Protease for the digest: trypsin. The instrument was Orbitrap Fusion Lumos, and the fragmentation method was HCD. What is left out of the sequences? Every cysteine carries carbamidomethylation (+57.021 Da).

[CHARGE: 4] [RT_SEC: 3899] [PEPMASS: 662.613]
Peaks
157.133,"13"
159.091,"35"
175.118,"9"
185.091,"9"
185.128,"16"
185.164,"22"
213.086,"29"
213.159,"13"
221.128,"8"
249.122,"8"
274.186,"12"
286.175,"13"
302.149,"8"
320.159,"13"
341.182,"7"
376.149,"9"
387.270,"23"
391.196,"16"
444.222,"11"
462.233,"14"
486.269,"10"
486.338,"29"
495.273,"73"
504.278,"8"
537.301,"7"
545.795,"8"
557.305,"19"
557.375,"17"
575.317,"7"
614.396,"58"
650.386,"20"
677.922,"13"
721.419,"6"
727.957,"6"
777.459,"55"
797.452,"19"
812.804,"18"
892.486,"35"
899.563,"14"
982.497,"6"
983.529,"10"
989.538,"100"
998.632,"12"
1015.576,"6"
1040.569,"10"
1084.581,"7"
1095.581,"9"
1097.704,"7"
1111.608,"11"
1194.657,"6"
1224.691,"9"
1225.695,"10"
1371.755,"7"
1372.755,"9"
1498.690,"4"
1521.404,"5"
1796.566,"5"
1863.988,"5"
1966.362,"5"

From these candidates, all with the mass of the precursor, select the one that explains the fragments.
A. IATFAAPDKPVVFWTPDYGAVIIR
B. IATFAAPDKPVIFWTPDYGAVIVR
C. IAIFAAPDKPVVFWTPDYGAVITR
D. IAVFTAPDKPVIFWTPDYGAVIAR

Option: B; peptide: IATFAAPDKPVIFWTPDYGAVIVR.

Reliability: very strong
Fragment ions: a2 (157.133), immonium W (159.091), y1 (175.118), internal-PD-CO (185.091), b2 (185.128), internal-PD (213.086), internal-TF-CO (221.128), internal-TF (249.122), y2 (274.186), b3 (286.175), internal-ATF-H2O (302.149), internal-ATF (320.159), internal-PDK (341.182), internal-PDY (376.149), y3 (387.270), internal-ATFA (391.196), b5-H2O (486.269), y4 (486.338), y9++ (495.273), b5 (504.278), internal-PDKPV (537.301), y10++ (545.795), b6-H2O (557.305), y5 (557.375), b6 (575.317), y6 (614.396), internal-PDKPVI (650.386), y7 (777.459), y8 (892.486), y9 (989.538), b11 (1111.608), b12 (1224.691), b12 13C (1225.695), b13 (1371.755), b13 13C (1372.755)
Probable second peptide in the scan: LVLGVHYPTDVVTGVVVGALVGKAVGK, 4+, precursor 662.64. Ions: b2 (213.159), y10 (899.563), y11 (998.632), b10 (1095.581), y12 (1097.704)